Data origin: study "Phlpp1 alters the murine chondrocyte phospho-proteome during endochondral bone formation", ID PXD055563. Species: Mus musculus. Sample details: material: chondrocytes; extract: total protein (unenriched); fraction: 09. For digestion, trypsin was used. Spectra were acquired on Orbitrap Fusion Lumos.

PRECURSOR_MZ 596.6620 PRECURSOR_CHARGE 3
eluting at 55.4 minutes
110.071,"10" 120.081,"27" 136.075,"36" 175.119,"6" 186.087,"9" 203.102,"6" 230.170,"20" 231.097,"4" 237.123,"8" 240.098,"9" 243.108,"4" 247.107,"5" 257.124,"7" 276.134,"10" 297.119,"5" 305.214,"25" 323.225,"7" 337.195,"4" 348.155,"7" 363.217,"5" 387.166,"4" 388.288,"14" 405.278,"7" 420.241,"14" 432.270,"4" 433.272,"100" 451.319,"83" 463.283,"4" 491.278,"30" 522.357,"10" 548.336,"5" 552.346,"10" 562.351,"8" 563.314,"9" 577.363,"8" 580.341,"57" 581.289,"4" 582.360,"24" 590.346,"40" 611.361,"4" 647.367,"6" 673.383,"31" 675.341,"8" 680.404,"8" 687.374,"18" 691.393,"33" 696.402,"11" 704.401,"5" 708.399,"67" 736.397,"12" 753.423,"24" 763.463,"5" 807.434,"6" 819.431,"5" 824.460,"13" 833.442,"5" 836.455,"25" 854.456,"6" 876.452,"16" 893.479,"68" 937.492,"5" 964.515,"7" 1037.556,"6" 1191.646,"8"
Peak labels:
ion	m/z
y1 +K[TMTpro]	451.32
y2 +M	582.36
y3 +N	696.40
y4 +G	753.42
y5 +A	824.46
b1 +[TMTpro]-Q	433.27
b2 +F	580.34
b3 +Q	708.40
b4 +Q	836.46
b5 +G	893.48
b6 +A	964.52
y4-NH3	736.40
y5-NH3	807.43
b2-NH3	563.31
b4-NH3	819.43
b5-NH3	876.45
a1	405.28
a2	552.35
a3	680.40
int(QG)	186.09
int(AGN)	243.11
int(QQ)	257.12
int(FQ)	276.13
F immonium	120.08
tag ion	305.21
Peptide call: [TMTpro]-QFQQGAAGNMK[TMTpro]
Posterior probability: 0.99
Precursor error: -0.2 ppm | Share of listed intensity explained: 60% | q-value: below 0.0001 | Measured neutral mass: 1786.964 Da | Stretches of unproven order: none